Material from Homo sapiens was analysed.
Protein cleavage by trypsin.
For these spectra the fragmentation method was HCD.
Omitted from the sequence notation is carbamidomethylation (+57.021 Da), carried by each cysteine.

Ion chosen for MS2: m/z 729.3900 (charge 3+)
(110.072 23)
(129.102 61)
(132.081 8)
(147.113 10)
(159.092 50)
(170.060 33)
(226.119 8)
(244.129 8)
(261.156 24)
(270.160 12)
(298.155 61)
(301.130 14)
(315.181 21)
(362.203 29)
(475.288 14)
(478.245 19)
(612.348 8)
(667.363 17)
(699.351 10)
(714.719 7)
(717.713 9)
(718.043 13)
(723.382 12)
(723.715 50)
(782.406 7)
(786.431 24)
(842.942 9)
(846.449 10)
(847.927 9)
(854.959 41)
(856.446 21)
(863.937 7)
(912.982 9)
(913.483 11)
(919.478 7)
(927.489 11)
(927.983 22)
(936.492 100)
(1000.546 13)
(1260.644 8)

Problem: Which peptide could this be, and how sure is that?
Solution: WKYHFEVVRDTLHLTNK (99%)

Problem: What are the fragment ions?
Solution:
110.072	H immonium
129.102	y1-H2O
147.113	y1
159.092	W immonium
244.129	y2-NH3
261.156	y2
298.155	b2-NH3
301.130	int. YH
315.181	b2
362.203	y3
475.288	y4
478.245	b3
612.348	y5
667.363	y16+++
723.382	precursor-H2O+++
723.715	precursor-NH3+++
786.431	y13++
846.449	y14-NH3++
847.927	b13-NH3++
854.959	y14++
856.446	b13++
912.982	b14++
913.483	b14++ iso1
927.489	y15-H2O++
927.983	y15-NH3++
936.492	y15++
1000.546	y16++